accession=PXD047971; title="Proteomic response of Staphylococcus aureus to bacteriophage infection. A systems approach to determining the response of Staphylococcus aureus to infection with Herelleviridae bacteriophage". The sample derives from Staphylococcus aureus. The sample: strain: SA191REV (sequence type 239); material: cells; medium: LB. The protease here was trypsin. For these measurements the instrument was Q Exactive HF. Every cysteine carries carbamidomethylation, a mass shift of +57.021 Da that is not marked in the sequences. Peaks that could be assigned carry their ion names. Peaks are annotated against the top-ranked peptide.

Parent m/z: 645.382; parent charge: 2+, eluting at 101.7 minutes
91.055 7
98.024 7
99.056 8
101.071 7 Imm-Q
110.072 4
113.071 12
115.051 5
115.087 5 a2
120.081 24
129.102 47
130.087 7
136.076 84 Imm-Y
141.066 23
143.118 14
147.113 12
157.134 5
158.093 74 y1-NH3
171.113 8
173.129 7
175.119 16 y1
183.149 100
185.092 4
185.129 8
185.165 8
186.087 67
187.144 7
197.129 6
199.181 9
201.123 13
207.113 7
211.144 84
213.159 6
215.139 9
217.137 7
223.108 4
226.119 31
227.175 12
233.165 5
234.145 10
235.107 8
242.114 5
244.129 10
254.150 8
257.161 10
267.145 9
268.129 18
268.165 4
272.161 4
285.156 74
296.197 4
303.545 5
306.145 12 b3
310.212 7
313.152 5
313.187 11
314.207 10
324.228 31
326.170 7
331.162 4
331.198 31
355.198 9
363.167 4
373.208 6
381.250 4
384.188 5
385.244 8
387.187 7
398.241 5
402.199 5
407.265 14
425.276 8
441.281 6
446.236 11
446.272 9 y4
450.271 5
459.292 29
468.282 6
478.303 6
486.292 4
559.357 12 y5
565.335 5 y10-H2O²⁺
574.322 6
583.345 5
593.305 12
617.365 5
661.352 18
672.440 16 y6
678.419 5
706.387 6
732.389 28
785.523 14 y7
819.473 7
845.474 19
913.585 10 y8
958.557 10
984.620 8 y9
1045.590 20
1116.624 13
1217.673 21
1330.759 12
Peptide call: AAYAQLLLSIAR 0.99
PTMs: none; Formula: C59H100N16O16; Bonds covered: 7 of 11; Neutral mass: 1288.749 Da; Order not shown by the fragments: A1-Y3, S9-A11